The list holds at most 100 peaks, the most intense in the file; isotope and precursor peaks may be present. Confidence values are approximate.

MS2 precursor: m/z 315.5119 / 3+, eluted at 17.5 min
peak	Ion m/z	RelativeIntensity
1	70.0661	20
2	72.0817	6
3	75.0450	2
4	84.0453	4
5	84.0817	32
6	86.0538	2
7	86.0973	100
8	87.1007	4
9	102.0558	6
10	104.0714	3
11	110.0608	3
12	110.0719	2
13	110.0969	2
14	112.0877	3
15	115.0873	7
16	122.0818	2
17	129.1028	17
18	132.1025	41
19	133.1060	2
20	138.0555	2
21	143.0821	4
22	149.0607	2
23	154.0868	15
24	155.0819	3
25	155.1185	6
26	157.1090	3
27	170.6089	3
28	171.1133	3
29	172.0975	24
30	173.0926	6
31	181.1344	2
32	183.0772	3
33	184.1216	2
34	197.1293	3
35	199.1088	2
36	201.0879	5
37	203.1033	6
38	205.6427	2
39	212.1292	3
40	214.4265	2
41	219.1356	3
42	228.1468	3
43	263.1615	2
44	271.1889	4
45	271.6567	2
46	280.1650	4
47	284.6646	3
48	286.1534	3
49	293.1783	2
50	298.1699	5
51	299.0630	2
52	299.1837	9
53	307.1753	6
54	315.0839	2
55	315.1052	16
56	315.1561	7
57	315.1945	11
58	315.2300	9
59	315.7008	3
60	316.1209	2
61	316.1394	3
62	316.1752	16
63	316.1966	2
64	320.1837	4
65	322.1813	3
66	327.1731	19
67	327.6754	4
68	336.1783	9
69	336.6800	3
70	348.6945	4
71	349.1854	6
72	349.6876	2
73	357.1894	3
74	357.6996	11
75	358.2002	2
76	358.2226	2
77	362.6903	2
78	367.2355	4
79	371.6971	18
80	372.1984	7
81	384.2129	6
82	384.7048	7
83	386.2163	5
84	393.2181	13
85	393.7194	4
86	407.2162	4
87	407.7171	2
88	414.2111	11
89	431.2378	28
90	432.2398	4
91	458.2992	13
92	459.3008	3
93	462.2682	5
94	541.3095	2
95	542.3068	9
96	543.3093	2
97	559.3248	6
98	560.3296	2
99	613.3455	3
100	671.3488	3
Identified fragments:
132.10  y1
286.15  b2
357.19  b3
414.21  b4
542.31  b5
271.66  b5++
671.35  b6
336.18  b6++
371.70  b7++
407.22  b8++
327.17  b6-H2O++
362.69  b7-H2O++
386.22  a4
84.05  immonium E-H2O
84.08  immonium K-NH3
86.10  immonium L/I
102.06  immonium E
112.09  immonium R-NH3
87.10  immonium L/I 13C
133.11  y1 13C
327.68  b6-H2O++ 13C
336.68  b6++ 13C
372.20  b7++ 13C
407.72  b8++ 13C
543.31  b5 13C
Suggested sequence: REAGKEAAL
Posterior probability: 99%
Elemental formula: C39H69N13O14 | Error: +5.5 ppm | Source protein: Condensin complex subunit 2 (NCAPH, Q15003) | Residues: 670-678 | Organism: Homo sapiens | Precursor neutral mass: 943.514 Da | Order not shown by the fragments: R1-E2

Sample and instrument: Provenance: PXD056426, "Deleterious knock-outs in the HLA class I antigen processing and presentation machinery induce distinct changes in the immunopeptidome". Organism(s): Homo sapiens. Conditions of this sample: strain: HAP1; material: cultured cells; extract: HLA class I immunopeptides (W6/32 immunoprecipitation). Prep note: protease digestion skipped. Fragmentation: HCD; instrument: Q Exactive HF.